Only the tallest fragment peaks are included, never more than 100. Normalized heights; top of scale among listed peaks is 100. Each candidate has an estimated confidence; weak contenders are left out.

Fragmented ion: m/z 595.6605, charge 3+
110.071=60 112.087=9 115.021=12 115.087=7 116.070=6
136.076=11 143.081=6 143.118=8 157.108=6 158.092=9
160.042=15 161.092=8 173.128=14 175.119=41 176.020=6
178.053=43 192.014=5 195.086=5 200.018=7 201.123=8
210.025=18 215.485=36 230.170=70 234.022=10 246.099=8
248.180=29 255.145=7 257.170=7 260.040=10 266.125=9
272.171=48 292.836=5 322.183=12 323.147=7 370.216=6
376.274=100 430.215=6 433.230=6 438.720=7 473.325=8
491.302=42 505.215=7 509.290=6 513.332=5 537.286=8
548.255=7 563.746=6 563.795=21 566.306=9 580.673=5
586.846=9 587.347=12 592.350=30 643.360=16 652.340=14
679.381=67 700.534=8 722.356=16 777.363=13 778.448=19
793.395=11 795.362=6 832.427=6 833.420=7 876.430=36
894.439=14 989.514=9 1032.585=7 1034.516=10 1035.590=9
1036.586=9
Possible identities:
  VTQAGHQATIVSTDK[+229.1629]: 0.99
Modifications: a TMT 6/10/11-plex tag on K15; Elemental formula: C73[13C]4H130N21[15N]O26; Theoretical neutral mass: 1783.9631 Da; Intensity explained: 46%; Backbone bonds with an ion: 9 of 14; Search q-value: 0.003; Precursor neutral mass: 1783.960 Da; Order not fixed by the main ion series: V1-T2, Q3-Q7
Assigned peaks: 376.27 = y1 | 491.30 = y2 | 592.35 = y3 | 679.38 = y4 | 778.45 = y5 | 201.12 = b2 | 722.36 = b7 | 793.40 = b8 | 894.44 = b9 | 876.43 = b9-H2O | 438.72 = b9-H2O++ | 989.51 = b10-H2O | 173.13 = a2 | 266.13 = AGH internal | 323.15 = GHQ internal | 110.07 = H immonium | 230.17 = intact tag

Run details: Enzymatic digestion was performed using trypsin.